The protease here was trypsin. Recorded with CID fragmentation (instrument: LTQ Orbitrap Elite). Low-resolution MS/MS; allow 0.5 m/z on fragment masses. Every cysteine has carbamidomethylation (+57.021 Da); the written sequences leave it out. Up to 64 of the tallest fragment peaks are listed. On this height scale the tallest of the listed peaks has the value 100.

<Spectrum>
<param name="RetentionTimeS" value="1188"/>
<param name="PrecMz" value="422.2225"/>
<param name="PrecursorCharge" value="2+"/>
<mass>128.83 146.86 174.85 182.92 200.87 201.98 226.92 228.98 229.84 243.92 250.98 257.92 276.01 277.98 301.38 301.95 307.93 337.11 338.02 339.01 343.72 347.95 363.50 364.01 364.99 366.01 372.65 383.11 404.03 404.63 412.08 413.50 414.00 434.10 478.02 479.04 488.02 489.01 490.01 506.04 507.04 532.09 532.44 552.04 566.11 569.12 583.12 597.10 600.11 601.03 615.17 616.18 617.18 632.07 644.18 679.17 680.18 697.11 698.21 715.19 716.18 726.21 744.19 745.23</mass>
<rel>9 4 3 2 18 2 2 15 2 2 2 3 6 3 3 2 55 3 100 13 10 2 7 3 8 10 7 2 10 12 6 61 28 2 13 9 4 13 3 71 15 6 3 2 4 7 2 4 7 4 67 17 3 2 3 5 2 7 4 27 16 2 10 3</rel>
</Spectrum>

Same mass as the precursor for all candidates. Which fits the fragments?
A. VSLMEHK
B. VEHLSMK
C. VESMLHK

Best fit: B
Matched b and y ions per candidate: 5 for A, 13 for B and 7 for C.

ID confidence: firm
Identified fragments: y1+ (146.86) | a2+ (200.87) | b2+ (228.98) | y2+ (277.98) | y5++ (307.93) | a3+ (338.02) | y3+ (364.99) | b3+ (366.01) | prec-H2O++ (413.50) | y4+ (478.02) | b5+ (566.11) | y5-H2O+ (597.10) | y5+ (615.17) | y5+ iso1 (616.18) | b6-H2O+ (679.17) | b6-H2O+ iso1 (680.18) | b6+ (697.11) | b6+ iso1 (698.21) | y6-H2O+ (726.21) | y6+ (744.19) | y6+ iso1 (745.23)